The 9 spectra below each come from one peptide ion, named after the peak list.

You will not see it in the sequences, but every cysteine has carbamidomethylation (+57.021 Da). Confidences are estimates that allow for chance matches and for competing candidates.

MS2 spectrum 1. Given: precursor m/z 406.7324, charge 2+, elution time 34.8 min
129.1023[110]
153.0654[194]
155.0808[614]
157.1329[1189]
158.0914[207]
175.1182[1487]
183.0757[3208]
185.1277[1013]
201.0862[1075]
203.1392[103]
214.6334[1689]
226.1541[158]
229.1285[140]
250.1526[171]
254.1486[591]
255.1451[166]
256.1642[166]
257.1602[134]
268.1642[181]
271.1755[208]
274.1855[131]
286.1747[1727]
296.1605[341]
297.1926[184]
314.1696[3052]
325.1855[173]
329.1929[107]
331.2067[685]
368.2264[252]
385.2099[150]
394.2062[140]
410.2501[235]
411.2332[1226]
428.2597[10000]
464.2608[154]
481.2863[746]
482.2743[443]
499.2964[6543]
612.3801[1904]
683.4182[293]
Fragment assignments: y1 175.1182; y2 274.1855; y3 331.2067; y4 428.2597; y4(2+) 214.6334; y5 499.2964; y5(2+) 250.1526; y6 612.3801; y7 683.4182; b2 201.0862; b3 314.1696; b4 385.2099; y1-NH3 158.0914; y2-NH3 257.1602; y4-H2O 410.2501; y4-NH3 411.2332; y5-NH3 482.2743; b2-H2O 183.0757; b3-H2O 296.1605; a3 286.1747; internal PG 155.0808; internal AL-CO 157.1329; internal AL 185.1277; internal PGV 254.1486; internal ALA 256.1642; internal APGV 325.1855
Possible peptides:
#1 (ac)-SALAPGVR	very high, 99%
Intensity explained: 93%; Source protein: E3 ubiquitin-protein ligase RNF114 (RNF114, Q9Y508); Order not shown by the fragments: none

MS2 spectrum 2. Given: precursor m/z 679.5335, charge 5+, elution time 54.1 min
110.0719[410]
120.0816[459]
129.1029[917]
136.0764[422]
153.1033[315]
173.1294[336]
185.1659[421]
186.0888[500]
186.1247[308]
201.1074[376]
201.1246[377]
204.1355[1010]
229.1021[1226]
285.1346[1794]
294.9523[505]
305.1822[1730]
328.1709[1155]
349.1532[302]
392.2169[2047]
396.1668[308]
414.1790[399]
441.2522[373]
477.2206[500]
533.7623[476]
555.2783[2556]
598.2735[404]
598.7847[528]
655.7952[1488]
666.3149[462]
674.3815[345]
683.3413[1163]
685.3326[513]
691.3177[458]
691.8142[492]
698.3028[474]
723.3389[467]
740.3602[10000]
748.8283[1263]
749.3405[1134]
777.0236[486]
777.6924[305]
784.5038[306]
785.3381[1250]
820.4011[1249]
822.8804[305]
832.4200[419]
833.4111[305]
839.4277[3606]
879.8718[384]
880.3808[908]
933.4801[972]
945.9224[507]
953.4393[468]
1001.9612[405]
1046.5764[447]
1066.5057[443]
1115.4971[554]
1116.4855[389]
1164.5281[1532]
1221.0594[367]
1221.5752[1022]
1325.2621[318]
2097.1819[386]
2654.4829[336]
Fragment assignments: y2 204.1355; y3 305.1822; y4 392.2169; y5 555.2783; y6 683.3413; y7 740.3602; y8 839.4277; b2 285.1346; b3 414.1790; b5 698.3028; b6 785.3381; b8 953.4393; b8(2+) 477.2206; b9 1066.5057; b9(2+) 533.7623; b10(2+) 598.2735; b11(2+) 655.7952; b12(2+) 691.3177; b13(2+) 748.8283; b15(2+) 879.8718; b20(2+) 1164.5281; b21(2+) 1221.0594; y1-H2O 129.1029; y2-H2O 186.1247; y6-NH3 666.3149; y7-NH3 723.3389; b3-H2O 396.1668; internal GQ 186.0888; internal PM-CO 201.1074; internal PM 229.1021; internal PMV 328.1709; internal GQY 349.1532; internal PMVL 441.2522; immonium H 110.0719; immonium F 120.0816; immonium Y 136.0764; b12(2+) isotope 691.8142; b15(2+) isotope 880.3808
Possible peptides:
#1 FHEFHSPALEDADFDNKPMVLLVGQYSTGK with an M+1 precursor	high, 90%
Intensity explained: 76%; Order not shown by the fragments: F1-H2, F4-H5, P7-A8, F14-D15, N16-V20, G29-K30

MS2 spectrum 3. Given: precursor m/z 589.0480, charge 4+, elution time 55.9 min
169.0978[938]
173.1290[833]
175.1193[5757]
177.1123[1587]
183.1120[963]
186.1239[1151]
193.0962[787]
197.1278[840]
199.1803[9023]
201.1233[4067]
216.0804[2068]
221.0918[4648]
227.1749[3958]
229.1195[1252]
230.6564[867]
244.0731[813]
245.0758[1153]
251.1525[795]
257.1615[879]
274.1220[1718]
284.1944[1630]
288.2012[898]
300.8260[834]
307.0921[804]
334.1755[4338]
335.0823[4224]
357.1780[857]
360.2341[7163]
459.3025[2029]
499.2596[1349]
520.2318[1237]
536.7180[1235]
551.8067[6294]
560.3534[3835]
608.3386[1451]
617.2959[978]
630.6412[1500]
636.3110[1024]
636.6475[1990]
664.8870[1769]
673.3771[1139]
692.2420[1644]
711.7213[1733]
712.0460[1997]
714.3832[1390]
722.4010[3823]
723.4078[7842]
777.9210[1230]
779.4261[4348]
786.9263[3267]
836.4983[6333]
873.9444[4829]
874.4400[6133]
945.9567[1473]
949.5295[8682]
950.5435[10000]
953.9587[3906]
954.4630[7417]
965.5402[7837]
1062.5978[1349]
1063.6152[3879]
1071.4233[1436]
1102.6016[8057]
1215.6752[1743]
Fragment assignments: y1 175.1193; y3 360.2341; y4 459.3025; y5 560.3534; y6 723.4078; y7 836.4983; y8 965.5402; y9 1102.6016; y9(2+) 551.8067; y10 1215.6752; y10(2+) 608.3386; y11(2+) 664.8870; y12(2+) 722.4010; y13(2+) 786.9263; y13-H2O(2+) 777.9210; internal GII 284.1944
Possible peptides:
#1 (carb)-YGIICMEDLIHEIYTVGKR	very high, 99%
Intensity explained: 37%; Source protein: Large ribosomal subunit protein uL30 (RPL7, P18124); Order not shown by the fragments: Y1-M6, G17-K18

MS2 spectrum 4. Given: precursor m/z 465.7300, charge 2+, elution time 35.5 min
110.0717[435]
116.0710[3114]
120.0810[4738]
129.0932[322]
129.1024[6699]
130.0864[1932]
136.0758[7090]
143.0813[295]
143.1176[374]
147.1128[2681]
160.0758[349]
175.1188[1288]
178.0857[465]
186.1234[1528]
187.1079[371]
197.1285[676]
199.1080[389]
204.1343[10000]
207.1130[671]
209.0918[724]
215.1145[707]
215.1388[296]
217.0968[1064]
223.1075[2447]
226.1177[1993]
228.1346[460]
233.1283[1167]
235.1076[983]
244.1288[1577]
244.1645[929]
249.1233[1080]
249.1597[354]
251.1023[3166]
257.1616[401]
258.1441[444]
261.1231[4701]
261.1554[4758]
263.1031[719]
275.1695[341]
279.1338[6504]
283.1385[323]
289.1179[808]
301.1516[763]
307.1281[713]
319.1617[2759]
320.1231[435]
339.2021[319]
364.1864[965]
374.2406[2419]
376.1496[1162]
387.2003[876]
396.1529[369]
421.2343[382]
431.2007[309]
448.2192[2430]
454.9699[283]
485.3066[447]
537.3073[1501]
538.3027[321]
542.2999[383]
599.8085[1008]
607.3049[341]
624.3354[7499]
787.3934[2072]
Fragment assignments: y1 147.1128; y2 261.1554; y3 374.2406; y4 537.3073; y5 624.3354; y6 787.3934; b2 307.1281; y1-H2O 129.1024; y1-NH3 130.0864; y2-NH3 244.1288; y5-NH3 607.3049; b2-H2O 289.1179; b3-H2O 376.1496; a1 116.0710; a2 279.1338; internal YS-CO 223.1075; internal LN 228.1346; internal YS 251.1023; internal SYL 364.1864; immonium Y 136.0758
Possible peptides:
#1 (ac)-TYSYLNK	very high, 99%
Intensity explained: 54%; Source protein: NPC intracellular cholesterol transporter 2 (NPC2, P61916); Order not shown by the fragments: none

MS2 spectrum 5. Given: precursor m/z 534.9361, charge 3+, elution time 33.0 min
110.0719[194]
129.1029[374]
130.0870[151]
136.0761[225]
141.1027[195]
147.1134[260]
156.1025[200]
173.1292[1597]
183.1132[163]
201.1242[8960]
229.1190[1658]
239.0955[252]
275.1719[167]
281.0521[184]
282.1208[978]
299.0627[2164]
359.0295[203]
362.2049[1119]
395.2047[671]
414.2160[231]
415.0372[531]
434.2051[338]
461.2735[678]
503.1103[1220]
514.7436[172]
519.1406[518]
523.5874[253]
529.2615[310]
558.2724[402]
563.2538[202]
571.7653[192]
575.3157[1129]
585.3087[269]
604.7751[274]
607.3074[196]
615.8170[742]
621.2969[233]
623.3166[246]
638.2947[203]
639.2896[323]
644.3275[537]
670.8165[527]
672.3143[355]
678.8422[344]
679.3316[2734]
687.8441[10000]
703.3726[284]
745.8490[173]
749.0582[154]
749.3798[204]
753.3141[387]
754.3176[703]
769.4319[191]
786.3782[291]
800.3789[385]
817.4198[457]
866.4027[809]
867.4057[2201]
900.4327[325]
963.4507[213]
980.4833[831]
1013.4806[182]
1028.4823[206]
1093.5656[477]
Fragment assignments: y1 147.1134; y2 275.1719; y3 362.2049; y4 461.2735; y5 575.3157; y6 703.3726; y7 817.4198; y8 980.4833; y9 1093.5656; y10(2+) 615.8170; y11(2+) 644.3275; y12(2+) 687.8441; b2 229.1190; b6 623.3166; b7 786.3782; b9 1028.4823; b9(2+) 514.7436; b10(2+) 571.7653; b11(2+) 621.2969; y1-H2O 129.1029; y1-NH3 130.0870; y8-NH3 963.4507; y10-NH3(2+) 607.3074; y12-H2O(2+) 678.8422; y12-NH3(2+) 679.3316; b10-NH3(2+) 563.2538; a2 201.1242; precursor-NH3(3+) 529.2615; internal SGH 282.1208; internal ISGH 395.2047; internal HIY 414.2160; immonium H 110.0719; immonium Y 136.0761
Possible peptides:
#1 N(deam)ISGHIYNQNVSQK	very high, 99%
Intensity explained: 69%; Source protein: Proton-transporting V-type ATPase complex assembly regulator TMEM9 (TMEM9, Q9P0T7); Order not shown by the fragments: N1-I2

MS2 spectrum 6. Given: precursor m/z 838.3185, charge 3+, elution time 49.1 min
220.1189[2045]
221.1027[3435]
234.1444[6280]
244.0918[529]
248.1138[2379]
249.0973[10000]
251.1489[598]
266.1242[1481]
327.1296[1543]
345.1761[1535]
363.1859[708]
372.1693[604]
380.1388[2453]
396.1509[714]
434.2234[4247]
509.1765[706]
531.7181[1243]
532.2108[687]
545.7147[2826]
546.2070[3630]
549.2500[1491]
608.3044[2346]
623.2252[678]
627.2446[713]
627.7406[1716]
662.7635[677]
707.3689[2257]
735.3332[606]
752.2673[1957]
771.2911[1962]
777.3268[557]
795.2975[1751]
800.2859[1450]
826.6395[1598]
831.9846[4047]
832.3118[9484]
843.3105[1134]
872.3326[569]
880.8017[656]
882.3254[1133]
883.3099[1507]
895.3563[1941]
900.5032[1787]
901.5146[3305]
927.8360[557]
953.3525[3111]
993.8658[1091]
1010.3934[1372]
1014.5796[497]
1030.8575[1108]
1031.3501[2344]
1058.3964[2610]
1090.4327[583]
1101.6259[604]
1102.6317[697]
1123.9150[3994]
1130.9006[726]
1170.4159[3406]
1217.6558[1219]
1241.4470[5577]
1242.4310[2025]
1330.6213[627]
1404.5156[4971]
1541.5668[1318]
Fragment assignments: y2 234.1444; y3 363.1859; y4 434.2234; y5 549.2500; y6 735.3332; y7 895.3563; y8 1010.3934; y9 1170.4159; y10 1241.4470; y11 1404.5156; y12 1541.5668; y12(2+) 771.2911; y14(2+) 872.3326; y16(2+) 993.8658; y17(2+) 1058.3964; y18(2+) 1123.9150; y19(3+) 795.2975; b2 266.1242; y3-H2O 345.1761; y15-H2O(2+) 927.8360; b2-H2O 248.1138; b2-NH3 249.0973; b3-NH3 380.1388; b4-NH3 509.1765; b5-NH3 623.2252; b6-NH3 752.2673; b7-H2O 882.3254; b7-NH3 883.3099; b8-H2O 953.3525; b9-H2O(2+) 545.7147; b9-NH3(2+) 546.2070; b10-H2O(2+) 627.2446; b10-NH3(2+) 627.7406; b11-H2O(2+) 662.7635; b13-H2O(2+) 800.2859; b14-NH3(2+) 880.8017; b16-H2O(2+) 1030.8575; b16-NH3(2+) 1031.3501; b18-H2O(2+) 1130.9006; precursor-H2O(3+) 831.9846; precursor-NH3(3+) 832.3118; internal EN 244.0918
Possible peptides:
#1 QHMENEMAHYACDCWDAESK with an M+1 precursor	high, 90%
Intensity explained: 77%; Source protein: Glycine--tRNA ligase (GARS1, P41250); Order not shown by the fragments: N5-E6, M7-A8, S19-K20

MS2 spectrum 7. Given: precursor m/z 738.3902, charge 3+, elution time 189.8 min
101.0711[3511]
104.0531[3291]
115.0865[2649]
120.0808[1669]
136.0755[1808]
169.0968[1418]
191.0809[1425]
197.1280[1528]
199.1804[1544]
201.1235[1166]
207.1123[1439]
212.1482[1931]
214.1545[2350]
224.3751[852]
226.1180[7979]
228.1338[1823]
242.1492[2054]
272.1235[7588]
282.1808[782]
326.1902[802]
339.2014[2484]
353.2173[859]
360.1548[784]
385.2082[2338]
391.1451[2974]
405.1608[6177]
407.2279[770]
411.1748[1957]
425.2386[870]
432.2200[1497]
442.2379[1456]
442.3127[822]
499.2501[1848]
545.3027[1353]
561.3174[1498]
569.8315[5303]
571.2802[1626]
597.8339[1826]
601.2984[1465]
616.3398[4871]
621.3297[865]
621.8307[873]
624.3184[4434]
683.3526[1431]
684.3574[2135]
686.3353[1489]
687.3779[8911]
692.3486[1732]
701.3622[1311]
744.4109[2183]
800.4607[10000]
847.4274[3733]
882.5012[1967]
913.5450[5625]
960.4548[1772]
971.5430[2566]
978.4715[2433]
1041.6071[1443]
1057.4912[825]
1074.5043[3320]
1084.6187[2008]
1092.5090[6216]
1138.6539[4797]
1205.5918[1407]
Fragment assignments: y3 432.2200; y4 545.3027; y5 616.3398; y6 687.3779; y7 800.4607; y8 913.5450; y9 1041.6071; y10 1138.6539; y10(2+) 569.8315; b2 242.1492; b6 701.3622; b8 960.4548; b9 1074.5043; y10-NH3(2+) 561.3174; b4-NH3 425.2386; b6-H2O 683.3526; a1 101.0711; a2 214.1545; internal TV 201.1235; internal PQ 226.1180; internal VQ 228.1338; internal PQI 339.2014; internal QMM 391.1451; immonium M 104.0531; b6-H2O isotope 684.3574
Possible peptides:
#1 QLTVQMMQNPQILAALQER with an M+1 precursor	high, 90%
Intensity explained: 51%; Source protein: Nucleosome assembly protein 1-like 1 (NAP1L1, P55209); Order not shown by the fragments: Q1-L2, T3-M6, M7-Q8, Q17-R19

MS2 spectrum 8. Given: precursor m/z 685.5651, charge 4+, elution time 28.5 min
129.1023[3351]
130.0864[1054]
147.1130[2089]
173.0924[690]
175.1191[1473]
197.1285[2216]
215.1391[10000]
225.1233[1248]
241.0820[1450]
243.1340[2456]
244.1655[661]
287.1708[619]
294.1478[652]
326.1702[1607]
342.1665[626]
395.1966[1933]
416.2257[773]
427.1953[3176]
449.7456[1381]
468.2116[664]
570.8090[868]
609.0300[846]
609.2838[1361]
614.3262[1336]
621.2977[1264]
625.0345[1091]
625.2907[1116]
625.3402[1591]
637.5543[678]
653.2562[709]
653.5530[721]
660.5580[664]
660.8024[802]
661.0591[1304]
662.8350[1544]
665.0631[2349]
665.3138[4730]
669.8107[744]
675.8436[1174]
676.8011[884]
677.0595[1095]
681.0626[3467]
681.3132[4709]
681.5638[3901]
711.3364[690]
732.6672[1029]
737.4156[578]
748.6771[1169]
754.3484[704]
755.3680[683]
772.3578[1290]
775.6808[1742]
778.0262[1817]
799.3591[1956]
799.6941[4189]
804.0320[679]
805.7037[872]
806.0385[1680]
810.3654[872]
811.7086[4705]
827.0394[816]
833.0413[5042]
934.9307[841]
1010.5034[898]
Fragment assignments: y1 147.1130; y2 294.1478; y4 468.2116; y7(2+) 427.1953; y18(3+) 732.6672; y19(3+) 775.6808; y20(3+) 799.3591; y21(3+) 833.0413; y21(4+) 625.0345; b2 243.1340; y1-H2O 129.1023; y1-NH3 130.0864; y7-CH4SO(2+) 395.1966; b2-H2O 225.1233; b3-H2O 326.1702; b16-H2O(2+) 934.9307; a2 215.1391; precursor-H2O(4+) 681.0626; precursor-NH3(4+) 681.3132; y21(4+) isotope 625.2907; precursor-NH3(4+) isotope 681.5638; y20(3+) isotope 799.6941
Possible peptides:
#1 ELTAEKRLEGQEEEEDNRDSSM(ox)K	high, 90%
Intensity explained: 52%; Source protein: Chromogranin-A (CHGA, P10645); Order not shown by the fragments: E1-L2, K6-D16, N17-D19

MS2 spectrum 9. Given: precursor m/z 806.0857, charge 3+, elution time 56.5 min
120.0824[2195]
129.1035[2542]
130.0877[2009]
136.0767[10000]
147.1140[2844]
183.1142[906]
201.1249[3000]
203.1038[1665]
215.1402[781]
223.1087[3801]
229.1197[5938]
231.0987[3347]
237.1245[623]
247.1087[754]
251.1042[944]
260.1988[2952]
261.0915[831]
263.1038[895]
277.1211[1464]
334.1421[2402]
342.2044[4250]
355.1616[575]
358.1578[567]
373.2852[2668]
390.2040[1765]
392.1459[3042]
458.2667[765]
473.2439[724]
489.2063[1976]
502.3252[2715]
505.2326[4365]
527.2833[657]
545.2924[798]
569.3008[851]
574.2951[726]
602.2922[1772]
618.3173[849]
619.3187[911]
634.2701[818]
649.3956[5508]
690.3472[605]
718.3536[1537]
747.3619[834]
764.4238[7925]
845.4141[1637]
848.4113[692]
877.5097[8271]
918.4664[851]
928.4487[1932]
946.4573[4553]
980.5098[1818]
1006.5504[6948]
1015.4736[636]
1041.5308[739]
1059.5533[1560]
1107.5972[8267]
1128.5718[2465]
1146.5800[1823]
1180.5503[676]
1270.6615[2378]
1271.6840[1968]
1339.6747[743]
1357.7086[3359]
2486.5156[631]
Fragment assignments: y1 147.1140; y2 260.1988; y3 373.2852; y4 502.3252; y5 649.3956; y6 764.4238; y7 877.5097; y8 1006.5504; y9 1107.5972; y10 1270.6615; y11 1357.7086; b2 229.1197; b3 342.2044; b4 473.2439; b5 602.2922; b7 845.4141; b8 946.4573; b9 1059.5533; b10 1146.5800; y1-H2O 129.1035; y1-NH3 130.0877; y9-H2O(2+) 545.2924; y11-H2O 1339.6747; b8-H2O 928.4487; b9-H2O 1041.5308; b10-H2O 1128.5718; a2 201.1249; a5 574.2951; a8 918.4664; internal TE-CO 203.1038; internal TI 215.1402; internal SY-CO 223.1087; internal TE 231.0987; internal SY 251.1042; internal ME 261.0915; internal DF 263.1038; internal FE 277.1211; internal FEL 390.2040; internal DFE 392.1459; internal KDTI 458.2667; internal DIME 489.2063; internal ELDF 505.2326; immonium F 120.0824; immonium Y 136.0767
Possible peptides:
#1 IDIMEKDTISYTELDFELIK	very high, 99%
Intensity explained: 87%; Source protein: Olfactomedin-4 (OLFM4, Q6UX06); Order not shown by the fragments: I1-D2, K6-D7

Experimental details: This one is from Homo sapiens. Enzyme used for proteolysis: trypsin. MS/MS fragmentation: HCD.